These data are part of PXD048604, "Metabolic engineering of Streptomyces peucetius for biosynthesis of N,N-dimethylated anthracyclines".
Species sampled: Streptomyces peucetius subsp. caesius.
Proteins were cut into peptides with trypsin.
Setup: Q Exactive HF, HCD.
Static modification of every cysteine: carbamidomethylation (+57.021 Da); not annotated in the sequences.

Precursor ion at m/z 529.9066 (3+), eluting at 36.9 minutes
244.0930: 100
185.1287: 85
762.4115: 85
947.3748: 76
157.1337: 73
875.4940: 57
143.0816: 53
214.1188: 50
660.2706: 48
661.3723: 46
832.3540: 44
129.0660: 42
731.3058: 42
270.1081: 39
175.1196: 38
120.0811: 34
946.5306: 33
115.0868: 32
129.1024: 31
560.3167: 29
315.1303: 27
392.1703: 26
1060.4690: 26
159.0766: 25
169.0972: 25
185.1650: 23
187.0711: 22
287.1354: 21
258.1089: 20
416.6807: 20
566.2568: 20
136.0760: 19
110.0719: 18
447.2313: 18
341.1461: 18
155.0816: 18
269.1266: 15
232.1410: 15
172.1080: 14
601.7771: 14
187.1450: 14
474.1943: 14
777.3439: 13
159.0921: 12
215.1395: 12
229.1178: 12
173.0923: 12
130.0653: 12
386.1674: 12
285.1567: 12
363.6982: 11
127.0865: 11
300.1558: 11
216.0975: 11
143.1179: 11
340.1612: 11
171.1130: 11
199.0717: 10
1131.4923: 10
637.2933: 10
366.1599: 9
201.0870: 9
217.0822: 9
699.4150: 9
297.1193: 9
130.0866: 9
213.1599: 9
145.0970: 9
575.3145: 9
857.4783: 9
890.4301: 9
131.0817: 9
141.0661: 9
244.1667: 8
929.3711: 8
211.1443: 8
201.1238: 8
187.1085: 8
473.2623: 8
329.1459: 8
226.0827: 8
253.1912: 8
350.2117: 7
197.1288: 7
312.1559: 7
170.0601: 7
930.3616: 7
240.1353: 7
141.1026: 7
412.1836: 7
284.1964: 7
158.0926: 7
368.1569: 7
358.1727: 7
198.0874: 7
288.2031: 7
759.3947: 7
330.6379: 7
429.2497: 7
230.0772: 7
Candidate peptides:
* AGDAAAALDTAMHCGR: very high
Formula: C62H102N22O23S2; Calculated monoisotopic mass: 1586.6930 Da; Matched intensity: 40%; Cleavages seen: 13 of 15; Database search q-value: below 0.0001
Identified fragments: y1 (175.1196), y2 (232.1410), y3 (392.1703), y5 (660.2706), y5^2+ (330.6379), y6 (731.3058), y6^2+ (366.1599), y7 (832.3540), y7^2+ (416.6807), y8 (947.3748), y8^2+ (474.1943), y9 (1060.4690), y10 (1131.4923), y10^2+ (566.2568), y11^2+ (601.7771), y12^2+ (637.2933), b2 (129.0660), b3 (244.0930), b4 (315.1303), b5 (386.1674), y1-NH3 (158.0926), y8-H2O (929.3711), y8-NH3 (930.3616), b3-H2O (226.0827), b4-H2O (297.1193), b5-H2O (368.1569), a3 (216.0975), a4 (287.1354), a5 (358.1727), int(AAA) (214.1188), int(DAA) (258.1089), int(AAAA) (285.1567), int(ALD) (300.1558), int(DAAA) (329.1459), immonium H (110.0719)